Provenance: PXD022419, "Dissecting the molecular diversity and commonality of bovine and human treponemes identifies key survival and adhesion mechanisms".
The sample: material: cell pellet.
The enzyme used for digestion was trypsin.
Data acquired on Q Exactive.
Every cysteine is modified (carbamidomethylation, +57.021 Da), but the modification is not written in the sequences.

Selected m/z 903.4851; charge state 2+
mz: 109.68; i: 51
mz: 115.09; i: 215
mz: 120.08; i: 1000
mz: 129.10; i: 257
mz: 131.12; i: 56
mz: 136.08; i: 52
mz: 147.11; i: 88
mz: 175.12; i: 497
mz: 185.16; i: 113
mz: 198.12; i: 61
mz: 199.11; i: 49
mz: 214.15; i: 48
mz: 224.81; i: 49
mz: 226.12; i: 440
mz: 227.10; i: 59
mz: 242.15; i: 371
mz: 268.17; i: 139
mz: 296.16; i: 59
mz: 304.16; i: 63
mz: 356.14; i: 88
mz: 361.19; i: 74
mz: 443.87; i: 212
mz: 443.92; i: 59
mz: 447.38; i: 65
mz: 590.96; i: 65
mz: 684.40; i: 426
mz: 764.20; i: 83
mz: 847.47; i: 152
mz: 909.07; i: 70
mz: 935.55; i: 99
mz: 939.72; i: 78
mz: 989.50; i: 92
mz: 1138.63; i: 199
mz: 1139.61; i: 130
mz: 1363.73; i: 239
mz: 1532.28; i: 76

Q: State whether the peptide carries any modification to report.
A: Yes (cyclisation to pyroglutamate on the N-terminus).

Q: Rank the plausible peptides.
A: (-17.03)-QAIFPQYKYPVALER (high)

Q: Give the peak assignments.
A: y(1) (175.12), y(2) (304.16), y(6) (684.40), y(7) (847.47), y(9) (1138.63), y(11) (1363.73), b(3) (296.16), a(3) (268.17), int PQ-CO (198.12), int PQ (226.12), imm(F) (120.08), imm(Y) (136.08)

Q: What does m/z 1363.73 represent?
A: Identity of m/z 1363.73: y(11) - the last 11 residues (PQYKYPVALER), charge 1+.

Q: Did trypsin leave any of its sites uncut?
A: n = 1; after K8.

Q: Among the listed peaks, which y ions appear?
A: y1, y2, y6, y7, y9 and y11.

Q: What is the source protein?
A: Aldehyde-alcohol dehydrogenase (adhE, A0A0B7H3C5, Treponema phagedenis), residues 757 to 771.